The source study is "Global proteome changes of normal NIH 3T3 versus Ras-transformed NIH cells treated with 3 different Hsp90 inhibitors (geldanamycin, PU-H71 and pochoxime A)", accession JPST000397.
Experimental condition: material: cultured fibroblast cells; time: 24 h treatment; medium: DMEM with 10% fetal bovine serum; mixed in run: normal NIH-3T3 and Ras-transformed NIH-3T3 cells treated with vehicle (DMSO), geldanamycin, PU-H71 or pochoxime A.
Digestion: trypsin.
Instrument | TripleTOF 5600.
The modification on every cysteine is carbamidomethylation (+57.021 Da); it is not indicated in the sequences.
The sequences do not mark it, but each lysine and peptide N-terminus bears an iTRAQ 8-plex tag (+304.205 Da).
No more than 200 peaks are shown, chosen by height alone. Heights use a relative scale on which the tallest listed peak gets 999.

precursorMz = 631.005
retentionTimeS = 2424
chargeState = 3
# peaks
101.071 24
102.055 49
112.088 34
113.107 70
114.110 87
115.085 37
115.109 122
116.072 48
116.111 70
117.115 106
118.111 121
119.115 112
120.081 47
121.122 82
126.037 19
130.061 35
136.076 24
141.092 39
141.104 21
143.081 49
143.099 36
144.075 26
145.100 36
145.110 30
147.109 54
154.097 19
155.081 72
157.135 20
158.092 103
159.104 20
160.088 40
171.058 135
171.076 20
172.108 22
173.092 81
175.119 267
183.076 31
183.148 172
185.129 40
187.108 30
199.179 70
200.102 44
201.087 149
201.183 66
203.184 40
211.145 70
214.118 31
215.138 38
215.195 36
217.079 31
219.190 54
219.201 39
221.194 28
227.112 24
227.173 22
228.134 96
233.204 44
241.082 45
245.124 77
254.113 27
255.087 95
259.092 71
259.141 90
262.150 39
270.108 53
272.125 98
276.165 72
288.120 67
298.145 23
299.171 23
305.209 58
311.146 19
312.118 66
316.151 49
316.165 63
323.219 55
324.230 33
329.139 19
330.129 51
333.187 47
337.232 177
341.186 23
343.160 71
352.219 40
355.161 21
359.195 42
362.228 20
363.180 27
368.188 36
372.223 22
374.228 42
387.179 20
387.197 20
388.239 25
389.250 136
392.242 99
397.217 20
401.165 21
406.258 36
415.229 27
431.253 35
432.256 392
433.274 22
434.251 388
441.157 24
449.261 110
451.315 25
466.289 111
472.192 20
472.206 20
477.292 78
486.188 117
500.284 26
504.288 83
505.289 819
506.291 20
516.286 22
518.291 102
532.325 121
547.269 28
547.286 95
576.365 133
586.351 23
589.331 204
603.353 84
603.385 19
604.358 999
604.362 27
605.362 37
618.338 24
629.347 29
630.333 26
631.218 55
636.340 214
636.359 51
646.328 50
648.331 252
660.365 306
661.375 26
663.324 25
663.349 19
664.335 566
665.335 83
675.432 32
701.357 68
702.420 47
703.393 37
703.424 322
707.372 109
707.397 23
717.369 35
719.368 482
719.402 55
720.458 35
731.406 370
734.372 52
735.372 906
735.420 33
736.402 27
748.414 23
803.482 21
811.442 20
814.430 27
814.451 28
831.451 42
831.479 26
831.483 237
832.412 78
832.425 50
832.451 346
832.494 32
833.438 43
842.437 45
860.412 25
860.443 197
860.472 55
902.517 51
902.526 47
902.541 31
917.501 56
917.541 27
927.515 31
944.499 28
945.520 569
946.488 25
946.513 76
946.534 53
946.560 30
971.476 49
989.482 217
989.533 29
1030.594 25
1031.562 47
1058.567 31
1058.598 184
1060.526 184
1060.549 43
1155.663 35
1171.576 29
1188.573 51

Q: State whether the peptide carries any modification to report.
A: The answer is no.

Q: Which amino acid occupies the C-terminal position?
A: It is arginine (R).

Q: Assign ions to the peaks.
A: b3 = 604.358 | b2 = 505.289 | b1 = 434.251 | y7 = 731.406 | b4 = 703.424 | y6 = 660.365 | y1 = 175.119 | b5 = 831.483 | y9 = 989.482 | y5 = 589.331 | y8 = 860.443 | y10 = 1060.526 | y3 = 389.250 | a3 = 576.365 | reporter = 115.109 | reporter = 118.111 | reporter = 119.115 | reporter = 117.115 | y1-NH3 = 158.092 | y4 = 518.291 | internal-EAA = 272.125 | y2-NH3 = 259.141 | reporter = 114.110 | reporter = 121.122 | a2 = 477.292 | y2 = 276.165 | internal-EAAA = 343.160 | reporter = 113.107 | reporter = 116.111 | internal-AEE-H2O = 312.118 | intact tag = 305.209 | internal-AEE = 330.129 | y11 = 1188.573 | immonium E = 102.055 | y9-H2O = 971.476 | b7 = 1031.562 | b6 = 902.526 | y8-H2O = 842.437 | b3 iso1 = 605.362 | a1 = 406.258 | a4 = 675.432 | internal-AAA = 214.118 | b5-NH3 = 814.451 | internal-EAA-H2O = 254.113 | y4-H2O = 500.284 | immonium Q = 101.071 | b3-H2O = 586.351 | internal-VQA = 299.171 | y3-NH3 = 372.223 | internal-AEEA = 401.165 | b2 iso1 = 506.291

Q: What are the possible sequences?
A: EAVVQAEEAAAEITR
P(correct): 99%

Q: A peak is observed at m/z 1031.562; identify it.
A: The identity of the m/z 1031.562 peak is b7: the first 7 residues (EAVVQAE), charge 1+.

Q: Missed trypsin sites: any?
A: Zero missed sites.

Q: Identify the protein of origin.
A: Nucleolar protein 56 (Nop56, Q9D6Z1), residues 423 to 437.